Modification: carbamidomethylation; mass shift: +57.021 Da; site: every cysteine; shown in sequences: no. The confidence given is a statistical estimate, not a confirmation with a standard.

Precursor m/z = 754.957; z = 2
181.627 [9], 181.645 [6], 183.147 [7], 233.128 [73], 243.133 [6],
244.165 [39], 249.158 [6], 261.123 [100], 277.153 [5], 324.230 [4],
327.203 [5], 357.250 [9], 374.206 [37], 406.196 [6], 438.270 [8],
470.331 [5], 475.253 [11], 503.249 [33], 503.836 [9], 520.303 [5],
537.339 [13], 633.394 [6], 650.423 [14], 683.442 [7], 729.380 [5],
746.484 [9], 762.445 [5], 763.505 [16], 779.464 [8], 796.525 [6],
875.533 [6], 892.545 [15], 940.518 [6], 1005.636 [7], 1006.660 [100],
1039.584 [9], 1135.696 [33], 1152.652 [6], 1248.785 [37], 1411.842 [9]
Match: PYIEPLLNVLLPK
P(correct): 0.99
Modified residues: none; Chemical formula: C74H121N15O18; Calculated monoisotopic mass: 1507.9014 Da; Backbone bonds with an ion: 10 of 12; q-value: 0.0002; Species: Saccharomyces cerevisiae; Observed mass: 1507.899 Da; Order not shown by the fragments: P5-L6, P12-K13
Fragment assignments:
ion	m/z
y2	244.165
y3	357.250
y4	470.331
y6	683.442
y7	796.525
y9	1006.660
y9^2	503.836
y10	1135.696
y11	1248.785
y12	1411.842
b2	261.123
b3	374.206
b4	503.249
b8	940.518
b9	1039.584
b10	1152.652
a2	233.128
a4	475.253
IE internal	243.133
YI-CO internal	249.158
YI internal	277.153
LNV internal	327.203
YIE internal	406.196
PLLN internal	438.270
PLLNV internal	537.339
PLLNVL internal	650.423

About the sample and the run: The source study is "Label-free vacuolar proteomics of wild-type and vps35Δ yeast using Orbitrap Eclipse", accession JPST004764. Sample organism: Saccharomyces cerevisiae. The digesting enzyme was trypsin. Data were collected with HCD fragmentation on Orbitrap Eclipse.